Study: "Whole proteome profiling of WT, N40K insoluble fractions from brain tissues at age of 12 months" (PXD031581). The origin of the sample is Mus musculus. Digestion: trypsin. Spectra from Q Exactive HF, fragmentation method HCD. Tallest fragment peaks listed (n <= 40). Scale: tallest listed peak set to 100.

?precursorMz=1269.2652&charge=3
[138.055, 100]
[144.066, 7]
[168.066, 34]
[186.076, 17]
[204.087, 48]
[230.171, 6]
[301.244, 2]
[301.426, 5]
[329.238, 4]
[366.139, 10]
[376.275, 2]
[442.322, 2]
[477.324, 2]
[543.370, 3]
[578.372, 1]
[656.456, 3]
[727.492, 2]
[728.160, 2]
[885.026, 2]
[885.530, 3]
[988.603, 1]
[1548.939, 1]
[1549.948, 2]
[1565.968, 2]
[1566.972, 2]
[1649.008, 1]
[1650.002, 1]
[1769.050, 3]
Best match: [+229.1629]-VLTLANFTTK[+229.1629] with an N-glycan of about 2239 Da, composition not settled, taking the precursor as the M+1 isotope peak
Confidence: fairly high
Neutral mass: 3804.774 Da
Fragment ions:
138.06: ox HexNAc fragment
204.09: ox HexNAc
168.07: ox HexNAc-2H2O
186.08: ox HexNAc-H2O
366.14: ox HexHexNAc
144.07: ox HexNAc fragment
230.17: tag ion
329.24: b1
543.37: b3
656.46: b4
1769.05: Y1
885.53: Y1 2+ M+1
376.28: y1
442.32: b2
1566.97: Y0 M+1
1565.97: Y0
727.49: b5
477.32: y2
885.03: Y1 2+
301.24: a1
578.37: y3
988.60: b7